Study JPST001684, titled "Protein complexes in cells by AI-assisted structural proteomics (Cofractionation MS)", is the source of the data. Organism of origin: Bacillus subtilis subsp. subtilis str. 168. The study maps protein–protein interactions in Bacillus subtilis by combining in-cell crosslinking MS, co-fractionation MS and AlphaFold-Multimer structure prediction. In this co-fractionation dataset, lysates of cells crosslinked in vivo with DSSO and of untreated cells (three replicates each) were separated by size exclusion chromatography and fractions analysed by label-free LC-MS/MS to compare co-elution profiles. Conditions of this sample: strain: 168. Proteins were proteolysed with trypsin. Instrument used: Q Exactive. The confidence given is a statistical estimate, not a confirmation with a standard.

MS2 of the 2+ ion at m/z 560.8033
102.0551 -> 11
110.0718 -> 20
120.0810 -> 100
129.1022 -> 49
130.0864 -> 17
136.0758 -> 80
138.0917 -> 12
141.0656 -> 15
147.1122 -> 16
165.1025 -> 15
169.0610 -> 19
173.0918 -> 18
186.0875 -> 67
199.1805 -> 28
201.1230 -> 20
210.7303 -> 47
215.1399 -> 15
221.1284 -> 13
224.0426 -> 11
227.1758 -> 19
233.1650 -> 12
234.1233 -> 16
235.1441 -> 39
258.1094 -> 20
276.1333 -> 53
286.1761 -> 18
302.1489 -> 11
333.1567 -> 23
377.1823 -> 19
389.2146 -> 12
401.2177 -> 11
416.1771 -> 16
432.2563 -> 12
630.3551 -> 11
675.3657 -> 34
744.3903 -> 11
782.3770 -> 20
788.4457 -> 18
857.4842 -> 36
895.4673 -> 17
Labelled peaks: nothing assigned
Assignment: none found